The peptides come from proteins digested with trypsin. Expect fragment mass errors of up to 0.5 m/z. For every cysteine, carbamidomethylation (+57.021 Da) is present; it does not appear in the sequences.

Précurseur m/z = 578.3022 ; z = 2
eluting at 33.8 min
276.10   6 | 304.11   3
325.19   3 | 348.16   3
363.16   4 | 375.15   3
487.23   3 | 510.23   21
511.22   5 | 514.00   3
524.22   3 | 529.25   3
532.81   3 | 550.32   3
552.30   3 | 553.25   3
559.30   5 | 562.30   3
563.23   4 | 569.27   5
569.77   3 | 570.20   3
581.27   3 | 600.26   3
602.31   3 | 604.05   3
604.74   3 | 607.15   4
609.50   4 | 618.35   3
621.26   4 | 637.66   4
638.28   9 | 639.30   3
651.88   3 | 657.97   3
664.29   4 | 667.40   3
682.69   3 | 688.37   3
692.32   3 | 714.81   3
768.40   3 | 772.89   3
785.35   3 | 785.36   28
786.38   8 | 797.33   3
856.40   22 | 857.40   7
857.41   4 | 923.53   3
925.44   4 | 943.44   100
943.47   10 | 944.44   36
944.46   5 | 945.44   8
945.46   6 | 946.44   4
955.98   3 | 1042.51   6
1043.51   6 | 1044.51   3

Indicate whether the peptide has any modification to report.
The answer is no.

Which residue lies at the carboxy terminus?
Residue: lysine (K).

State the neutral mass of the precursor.
It is 1154.590 Da, since (m/z − 1.00728) × 2 gives that value.

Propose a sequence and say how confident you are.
{"LVSAFQFTDK": 0.99}

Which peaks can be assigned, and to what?
363.16 -> y3, 510.23 -> y4, 638.28 -> y5, 785.36 -> y6, 856.40 -> y7, 943.44 -> y8, 1042.51 -> y9, 621.26 -> y5-17, 925.44 -> y8-18, 618.35 -> a6, 511.22 -> y4 13C, 639.30 -> y5 13C, 786.38 -> y6 13C, 857.40 -> y7 13C

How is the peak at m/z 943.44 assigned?
m/z 943.44 is identified as y8, representing the last 8 residues (SAFQFTDK), charge 1+.

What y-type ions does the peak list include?
y3, y4, y5, y6, y7, y8 and y9.